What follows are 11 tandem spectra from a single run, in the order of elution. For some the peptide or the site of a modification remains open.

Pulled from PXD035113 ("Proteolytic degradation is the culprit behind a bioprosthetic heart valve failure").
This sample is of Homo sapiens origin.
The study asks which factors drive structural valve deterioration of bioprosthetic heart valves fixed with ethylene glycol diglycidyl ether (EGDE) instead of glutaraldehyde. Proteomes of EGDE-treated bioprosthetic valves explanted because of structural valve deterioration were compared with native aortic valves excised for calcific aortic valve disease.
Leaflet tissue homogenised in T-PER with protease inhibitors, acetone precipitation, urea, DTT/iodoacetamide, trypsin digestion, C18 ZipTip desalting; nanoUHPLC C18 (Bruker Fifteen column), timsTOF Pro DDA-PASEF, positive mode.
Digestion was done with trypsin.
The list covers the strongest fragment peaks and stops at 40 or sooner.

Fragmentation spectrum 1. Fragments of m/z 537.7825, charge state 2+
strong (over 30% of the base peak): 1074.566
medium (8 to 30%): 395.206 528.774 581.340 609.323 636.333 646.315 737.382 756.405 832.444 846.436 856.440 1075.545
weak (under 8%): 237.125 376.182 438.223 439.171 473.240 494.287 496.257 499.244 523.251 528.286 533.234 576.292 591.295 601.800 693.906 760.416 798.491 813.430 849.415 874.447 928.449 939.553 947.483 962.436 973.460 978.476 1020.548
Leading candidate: SLHTLFGD[Carbamidomethyl]K
Assignment confidence: leaning, 70%
Other possibilities: none of these (doubtful, 30%)
Fragment annotation: y(6) = 737.382, y(7)-18 = 856.440, y(5) = 636.333, b(7) = 756.405, parent-18^2 = 528.774, y(4) = 523.251, y(7) = 874.447, b(8) = 928.449, y(3) = 376.182

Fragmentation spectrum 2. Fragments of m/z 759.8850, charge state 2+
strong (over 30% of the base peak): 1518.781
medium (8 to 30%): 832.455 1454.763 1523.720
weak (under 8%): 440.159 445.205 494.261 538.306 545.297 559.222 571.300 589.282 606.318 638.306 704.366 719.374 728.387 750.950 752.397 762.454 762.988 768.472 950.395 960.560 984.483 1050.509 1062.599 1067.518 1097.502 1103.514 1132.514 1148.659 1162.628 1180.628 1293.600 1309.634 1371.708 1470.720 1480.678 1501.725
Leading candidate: C[Carbamidomethyl]VQ[Ammonia-loss]STKPSLM[Oxidation]IQK
Assignment confidence: tentative, 40%
Other possibilities: none of these (tentative, 60%)
Fragment annotation: y(7) = 832.455, y(8) = 960.560, b(5) = 559.222, b(4)-18 = 440.159, b(10)-64 = 1067.518, b(9) = 984.483

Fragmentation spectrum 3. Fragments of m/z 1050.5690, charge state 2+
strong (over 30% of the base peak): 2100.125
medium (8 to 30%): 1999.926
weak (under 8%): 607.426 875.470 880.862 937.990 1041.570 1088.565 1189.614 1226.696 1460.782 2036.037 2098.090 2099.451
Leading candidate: LIQDAVTGLTVN[Deamidated]GQITGDKR
Assignment confidence: doubtful, 35%
Other possibilities: LIQDAVTGLTVNGQ[Deamidated]ITGDKR (doubtful, 25%); none of these (tentative, 40%)
The doubt is over which residue is modified.
Fragment annotation (best match): parent = 2100.125, y(10) = 1088.565, y(11) = 1189.614, parent-18^2 = 1041.570, y(14) = 1460.782

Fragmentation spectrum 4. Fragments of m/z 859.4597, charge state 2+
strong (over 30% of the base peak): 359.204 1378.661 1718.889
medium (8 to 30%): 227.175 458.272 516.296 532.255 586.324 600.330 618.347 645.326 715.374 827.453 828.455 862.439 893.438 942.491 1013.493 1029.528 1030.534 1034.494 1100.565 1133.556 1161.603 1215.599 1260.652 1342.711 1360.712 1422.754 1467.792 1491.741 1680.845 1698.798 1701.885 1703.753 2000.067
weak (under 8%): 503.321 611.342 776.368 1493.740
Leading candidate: LLIYGAS[Formyl]SRATGIPDR
Assignment confidence: doubtful, 10%
Other possibilities: LLIYGASS[Formyl]RATGIPDR (doubtful, 10%); RFKWAIELSGPGGGSR (doubtful, 10%); none of these (leaning, 70%)
Fragment annotation (best match): y(13) = 1378.661, y(12) = 1215.599, y(14) = 1491.741, b(11) = 1161.603, b(2) = 227.175, b(4) = 503.321

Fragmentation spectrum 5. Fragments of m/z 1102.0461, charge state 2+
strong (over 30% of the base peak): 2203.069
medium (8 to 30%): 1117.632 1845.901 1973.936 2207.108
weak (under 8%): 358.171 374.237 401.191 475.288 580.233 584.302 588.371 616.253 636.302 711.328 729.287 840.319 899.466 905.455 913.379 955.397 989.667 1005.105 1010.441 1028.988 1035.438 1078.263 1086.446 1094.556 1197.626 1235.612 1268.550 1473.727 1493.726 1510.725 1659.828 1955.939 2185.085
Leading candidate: TQQPQQDEMPSPTFLTQVK
Assignment confidence: fairly confident, 90%
Other possibilities: none
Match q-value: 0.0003; Protein: Apolipoprotein C-II (APOC2, P02655); Position in protein: 23-41; Peptide ends: one end was not made by the enzyme
Fragment annotation: parent = 2203.069, y(16) = 1845.901, y(10) = 1117.632, y(17) = 1973.936, b(9) = 1086.446, b(6) = 711.328, b(3) = 358.171, b(8) = 955.397, y(5) = 588.371, y(17)-18 = 1955.939, y(4) = 475.288, y(3) = 374.237, int PQQDEM = 729.287

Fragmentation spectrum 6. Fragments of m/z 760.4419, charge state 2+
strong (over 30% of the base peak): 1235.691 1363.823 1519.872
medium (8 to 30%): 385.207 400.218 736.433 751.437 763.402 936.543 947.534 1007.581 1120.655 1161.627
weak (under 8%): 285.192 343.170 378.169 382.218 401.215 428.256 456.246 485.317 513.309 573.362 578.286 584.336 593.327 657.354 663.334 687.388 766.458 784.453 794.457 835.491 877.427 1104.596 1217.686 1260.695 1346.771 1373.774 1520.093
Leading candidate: VK[Carbamidomethyl]DLATVYVDVLK
Assignment confidence: tentative, 50%
Other possibilities: [Carbamidomethyl]-VKDLATVYVDVLK (doubtful, 15%); none of these (doubtful, 35%)
The doubt is over which residue is modified.
Fragment annotation (best match): parent = 1519.872, y(11) = 1235.691, y(9) = 1007.581, b(10) = 1161.627, parent-18^2 = 751.437, b(8) = 947.534, y(8) = 936.543, y(6) = 736.433, y(10) = 1120.655, b(3) = 400.218, b(5) = 584.336, y(7) = 835.491, b(2) = 285.192, b(4) = 513.309, b(7) = 784.453, y(11)-18 = 1217.686, b(7)-18 = 766.458, b(12) = 1373.774, int YVD = 378.169, b(11) = 1260.695, b(12)^2 = 687.388, y(5) = 573.362

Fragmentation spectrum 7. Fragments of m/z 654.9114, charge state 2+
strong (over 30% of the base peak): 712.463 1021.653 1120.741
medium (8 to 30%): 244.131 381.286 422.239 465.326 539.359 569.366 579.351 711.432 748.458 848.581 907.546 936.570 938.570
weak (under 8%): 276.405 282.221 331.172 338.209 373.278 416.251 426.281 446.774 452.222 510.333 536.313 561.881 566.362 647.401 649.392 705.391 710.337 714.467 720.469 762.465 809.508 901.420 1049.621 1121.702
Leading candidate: no reliable match

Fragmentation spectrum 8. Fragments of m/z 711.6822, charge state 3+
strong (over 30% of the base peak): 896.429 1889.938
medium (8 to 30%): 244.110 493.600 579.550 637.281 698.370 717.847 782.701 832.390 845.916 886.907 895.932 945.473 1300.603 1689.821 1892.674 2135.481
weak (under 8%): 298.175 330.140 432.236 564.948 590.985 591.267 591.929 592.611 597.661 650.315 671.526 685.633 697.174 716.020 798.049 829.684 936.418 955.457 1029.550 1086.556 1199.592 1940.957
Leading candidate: GWVTDGFSSLKD[Carbamidomethyl]YWSTVK
Assignment confidence: doubtful, 30%
Other possibilities: none of these (leaning, 70%)
Fragment annotation: y(16) = 1889.938, y(14) = 1689.821, y(15)^2 = 895.932, b(2) = 244.110, y(16)^2 = 945.473, y(7) = 955.457

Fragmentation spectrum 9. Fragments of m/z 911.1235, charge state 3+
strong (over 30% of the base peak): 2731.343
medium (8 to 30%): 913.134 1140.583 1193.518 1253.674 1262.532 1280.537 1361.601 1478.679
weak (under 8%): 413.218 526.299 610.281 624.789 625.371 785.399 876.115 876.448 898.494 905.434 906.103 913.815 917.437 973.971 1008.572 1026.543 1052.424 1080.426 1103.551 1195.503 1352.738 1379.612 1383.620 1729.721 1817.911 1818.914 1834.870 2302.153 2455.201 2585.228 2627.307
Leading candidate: [Carbamidomethyl]-RMPC[Carbamidomethyl]AEDYLSVVLNQLC[Carbamidomethyl]VLHEK
Assignment confidence: doubtful, 10%
Other possibilities: RMPC[Carbamidomethyl]AED[Carbamidomethyl]YLSVVLNQLC[Carbamidomethyl]VLHEK (doubtful, 10%); RMPC[Carbamidomethyl]AE[Carbamidomethyl]DYLSVVLNQLC[Carbamidomethyl]VLHEK (doubtful, 10%); RM[Carbamidomethyl]PC[Carbamidomethyl]AEDYLSVVLNQLC[Carbamidomethyl]VLHEK (doubtful, 5%); none of these (leaning, 65%)
The doubt is over which residue is modified.
Fragment annotation (best match): parent = 2731.343, y(9) = 1140.583, y(10) = 1253.674, b(12) = 1478.679, b(10)-18 = 1262.532, b(10) = 1280.537, b(11)-18 = 1361.601, b(9) = 1193.518, b(11) = 1379.612, b(8) = 1080.426, y(11) = 1352.738, y(3) = 413.218, y(4) = 526.299, y(6) = 785.399, parent-17^3 = 905.434, y(7) = 898.494, y(8) = 1026.543, a(8) = 1052.424, b(15)^2 = 917.437, y(5) = 625.371, b(21) = 2585.228, b(16)^2 = 973.971

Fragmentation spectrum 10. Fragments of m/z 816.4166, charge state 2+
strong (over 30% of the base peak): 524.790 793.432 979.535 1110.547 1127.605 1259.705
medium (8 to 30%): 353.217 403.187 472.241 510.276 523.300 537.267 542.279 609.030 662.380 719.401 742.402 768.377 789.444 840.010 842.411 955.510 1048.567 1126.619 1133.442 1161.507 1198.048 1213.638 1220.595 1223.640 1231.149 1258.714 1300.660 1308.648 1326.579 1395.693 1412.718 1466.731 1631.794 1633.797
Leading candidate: MSLSSFSVNRPFLF
Assignment confidence: confident, 99%
Other possibilities: none
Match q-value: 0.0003; Protein: Alpha-2-antiplasmin (SERPINF2, P08697); Position in protein: 404-417; Peptide ends: one end was not made by the enzyme
Fragment annotation: y(8) = 979.535, y(6) = 793.432, y(10) = 1213.638, y(11) = 1300.660, y(9) = 1126.619, b(13) = 1466.731, y(4) = 523.300

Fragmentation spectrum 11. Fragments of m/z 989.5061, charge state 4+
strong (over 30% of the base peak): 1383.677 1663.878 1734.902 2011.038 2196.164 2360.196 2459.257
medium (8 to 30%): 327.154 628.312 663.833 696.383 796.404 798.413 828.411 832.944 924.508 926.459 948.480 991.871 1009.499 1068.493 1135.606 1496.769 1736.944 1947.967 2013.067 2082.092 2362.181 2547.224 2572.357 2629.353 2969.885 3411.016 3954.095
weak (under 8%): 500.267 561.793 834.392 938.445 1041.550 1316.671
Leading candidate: AIAANEADAVTLDAGLVYDAYLAPNN[Deamidated]LKPVVAEFYGSK
Assignment confidence: doubtful, 35%
Other possibilities: AIAANEADAVTLDAGLVYDAYLAPN[Deamidated]NLKPVVAEFYGSK (doubtful, 30%); none of these (doubtful, 35%)
The doubt is over which residue is modified.
Fragment annotation (best match): y(22) = 2459.257, y(21) = 2360.196, y(15) = 1663.878, y(16) = 1734.902, b(15) = 1383.677, y(18) = 2011.038, y(24) = 2629.353, y(17)^2 = 924.508, y(23) = 2572.357, y(19) = 2082.092, b(16) = 1496.769, b(10) = 926.459, b(11)-18 = 1009.499, y(19)^2 = 1041.550, y(9)^2 = 500.267